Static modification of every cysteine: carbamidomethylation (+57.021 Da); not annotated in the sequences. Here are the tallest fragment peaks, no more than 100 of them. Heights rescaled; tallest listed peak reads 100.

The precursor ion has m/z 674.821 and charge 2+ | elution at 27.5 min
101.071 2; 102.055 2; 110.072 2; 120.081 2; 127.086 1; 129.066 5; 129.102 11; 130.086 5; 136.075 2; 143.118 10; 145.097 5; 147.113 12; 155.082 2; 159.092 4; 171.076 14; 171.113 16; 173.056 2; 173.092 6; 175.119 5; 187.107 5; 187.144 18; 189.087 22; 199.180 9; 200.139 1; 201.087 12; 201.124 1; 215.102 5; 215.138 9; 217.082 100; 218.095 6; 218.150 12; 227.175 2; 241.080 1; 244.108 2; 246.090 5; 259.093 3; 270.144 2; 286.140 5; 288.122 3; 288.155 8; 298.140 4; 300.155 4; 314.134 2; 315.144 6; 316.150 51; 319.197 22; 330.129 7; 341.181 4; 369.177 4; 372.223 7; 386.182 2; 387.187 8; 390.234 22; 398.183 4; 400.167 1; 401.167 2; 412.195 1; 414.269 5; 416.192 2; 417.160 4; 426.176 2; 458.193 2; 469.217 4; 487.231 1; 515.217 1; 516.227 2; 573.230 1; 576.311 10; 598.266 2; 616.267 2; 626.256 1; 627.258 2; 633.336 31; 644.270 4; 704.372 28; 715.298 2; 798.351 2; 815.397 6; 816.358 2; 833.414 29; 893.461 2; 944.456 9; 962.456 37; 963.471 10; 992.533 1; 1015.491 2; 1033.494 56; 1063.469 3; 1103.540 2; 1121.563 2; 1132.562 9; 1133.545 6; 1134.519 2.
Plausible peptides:
1) TDVAEEAGWATAK, probability 99%
Modifications: none | Elemental formula: C58H89N15O22 | Calculated mass: 1347.6307 Da | Explained intensity: 79% | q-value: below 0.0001 | Organism: Caulobacter vibrioides | Neutral mass: 1347.627 Da
Fragment matches:
| m/z | ion |
|---|---|
| 101.07 | internal-AG-CO |
| 102.06 | E immonium |
| 129.07 | internal-AG |
| 129.10 | y1-H2O+ |
| 130.09 | y1-NH3+ |
| 143.12 | internal-VA-CO |
| 145.10 | internal-AT-CO |
| 147.11 | y1+ |
| 155.08 | internal-AT-H2O |
| 159.09 | W immonium |
| 171.11 | internal-VA |
| 173.09 | internal-AT |
| 187.11 | internal-DV-CO |
| 189.09 | a2+ |
| 200.14 | y2-H2O+ |
| 201.09 | internal-AE |
| 201.12 | y2-NH3+ |
| 215.10 | internal-DV |
| 217.08 | b2+ |
| 218.15 | y2+ |
| 241.08 | internal-EE-H2O |
| 244.11 | internal-GW |
| 259.09 | internal-EE |
| 286.14 | internal-DVA |
| 288.16 | a3+ |
| 298.14 | b3-H2O+ |
| 300.16 | internal-VAE |
| 315.14 | internal-AGW |
| 316.15 | b3+ |
| 319.20 | y3+ |
| 330.13 | internal-AEE |
| 369.18 | b4-H2O+ |
| 372.22 | y4-H2O+ |
| 386.18 | internal-AGWA |
| 387.19 | b4+ |
| 390.23 | y4+ |
| 401.17 | internal-AEEA |
| 416.19 | internal-GWAT |
| 516.23 | b5+ |
| 576.31 | y5+ |
| 627.26 | b6-H2O+ |
| 633.34 | y6+ |
| 704.37 | y7+ |
| 815.40 | y8-H2O+ |
| 833.41 | y8+ |
| 962.46 | y9+ |
| 1015.49 | y10-H2O+ |
| 1033.49 | y10+ |
| 1132.56 | y11+ |

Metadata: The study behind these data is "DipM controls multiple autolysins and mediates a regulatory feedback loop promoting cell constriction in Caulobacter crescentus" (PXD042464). The sample under study is from Caulobacter vibrioides. Experimental condition: strain: NA1000 derivative; material: cells; extract: anti-FLAG co-immunoprecipitation after formaldehyde crosslinking. Proteolytic enzyme: trypsin. Data were collected with HCD fragmentation on Q Exactive Plus.